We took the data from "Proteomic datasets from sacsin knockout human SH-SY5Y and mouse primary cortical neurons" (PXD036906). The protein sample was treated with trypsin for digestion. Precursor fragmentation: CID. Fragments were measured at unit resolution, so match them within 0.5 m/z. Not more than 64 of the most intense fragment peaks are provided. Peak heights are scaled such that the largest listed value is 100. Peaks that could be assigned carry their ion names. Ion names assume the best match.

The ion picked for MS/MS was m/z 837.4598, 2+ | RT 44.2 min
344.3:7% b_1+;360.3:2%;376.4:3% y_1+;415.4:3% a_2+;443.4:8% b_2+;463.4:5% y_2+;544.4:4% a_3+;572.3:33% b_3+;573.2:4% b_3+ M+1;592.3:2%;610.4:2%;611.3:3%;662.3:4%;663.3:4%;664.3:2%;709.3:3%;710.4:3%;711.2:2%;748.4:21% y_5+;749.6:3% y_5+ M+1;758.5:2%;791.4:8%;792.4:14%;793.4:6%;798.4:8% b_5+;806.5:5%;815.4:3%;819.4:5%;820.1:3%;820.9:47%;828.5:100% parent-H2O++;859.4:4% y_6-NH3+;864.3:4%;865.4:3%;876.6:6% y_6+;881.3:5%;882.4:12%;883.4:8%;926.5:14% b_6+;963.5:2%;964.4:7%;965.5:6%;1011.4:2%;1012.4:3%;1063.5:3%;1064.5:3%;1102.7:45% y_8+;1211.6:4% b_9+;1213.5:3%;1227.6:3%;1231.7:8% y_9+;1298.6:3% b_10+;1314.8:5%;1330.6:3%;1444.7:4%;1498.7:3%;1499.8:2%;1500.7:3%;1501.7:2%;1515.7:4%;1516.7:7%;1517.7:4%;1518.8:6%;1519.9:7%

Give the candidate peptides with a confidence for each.
(tmt)-NVEPEQPSTSK(tmt) 0.99

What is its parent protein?
Cell death regulator Aven (Aven, Q9D9K3), residues 316 to 326.

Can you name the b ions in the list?
b1, b2, b3, b5, b6, b9 and b10.

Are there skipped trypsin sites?
No missed cleavages.